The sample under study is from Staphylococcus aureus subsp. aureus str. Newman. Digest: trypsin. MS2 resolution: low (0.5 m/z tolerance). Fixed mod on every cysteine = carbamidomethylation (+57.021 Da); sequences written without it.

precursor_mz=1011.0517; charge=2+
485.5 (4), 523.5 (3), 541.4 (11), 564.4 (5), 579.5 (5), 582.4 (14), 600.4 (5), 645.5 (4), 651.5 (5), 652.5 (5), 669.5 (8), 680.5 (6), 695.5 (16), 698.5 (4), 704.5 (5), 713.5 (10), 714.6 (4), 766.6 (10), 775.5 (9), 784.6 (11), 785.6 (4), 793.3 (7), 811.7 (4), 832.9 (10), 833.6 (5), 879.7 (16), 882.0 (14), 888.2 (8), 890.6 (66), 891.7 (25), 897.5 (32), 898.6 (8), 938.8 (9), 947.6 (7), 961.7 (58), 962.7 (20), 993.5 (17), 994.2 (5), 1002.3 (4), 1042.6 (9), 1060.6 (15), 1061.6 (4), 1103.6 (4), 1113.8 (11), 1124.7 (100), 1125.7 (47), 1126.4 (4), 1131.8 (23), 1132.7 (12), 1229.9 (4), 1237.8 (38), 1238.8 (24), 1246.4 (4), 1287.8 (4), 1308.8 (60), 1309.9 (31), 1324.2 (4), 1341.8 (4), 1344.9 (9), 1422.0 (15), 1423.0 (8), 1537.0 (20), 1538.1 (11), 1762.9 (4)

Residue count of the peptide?
18 amino acid residues.

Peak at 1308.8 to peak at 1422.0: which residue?
Spacing 113.2 -> leucine or isoleucine (L/I), residue mass 113.1.

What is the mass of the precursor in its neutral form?
By the relation M = (m/z − 1.00728) × 2, M is 2020.089 Da.

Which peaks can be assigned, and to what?
579.5 (y5); 680.5 (y6 +T); 890.6 (y8 +PL); 961.7 (y9 +A); 1124.7 (y10 +Y); 1237.8 (y11 +I); 1308.8 (y12 +A); 1422.0 (y13 +I); 1537.0 (y14 +D); 485.5 (b4); 600.4 (b5 +D); 713.5 (b6 +I); 784.6 (b7 +A); 897.5 (b8 +I); 1060.6 (b9 +Y); 1131.8 (b10 +A); 1341.8 (b12 +PL); 775.5 (y7-H2O); 888.2 (y16-H2O 2+); 582.4 (b5-H2O); 695.5 (b6-H2O); 766.6 (b7-H2O); 879.7 (b8-H2O); 1042.6 (b9-H2O); 1113.8 (b10-H2O); 1002.3 (precursor-H2O 2+); 714.6 (b6 isotope); 785.6 (b7 isotope); 891.7 (y8 isotope); 898.6 (b8 isotope); 962.7 (y9 isotope); 1061.6 (b9 isotope); 1125.7 (y10 isotope); 1132.7 (b10 isotope); 1238.8 (y11 isotope); 1309.9 (y12 isotope); 1423.0 (y13 isotope); 1538.1 (y14 isotope)

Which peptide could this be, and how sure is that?
1. EVQKDIAIYAPLTGEFVK (very high, 99%)

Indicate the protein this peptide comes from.
PTS system glucose-specific EIIA component (crr, Q93P61), residues 11 to 28; it is shared, with other genes numbering 1.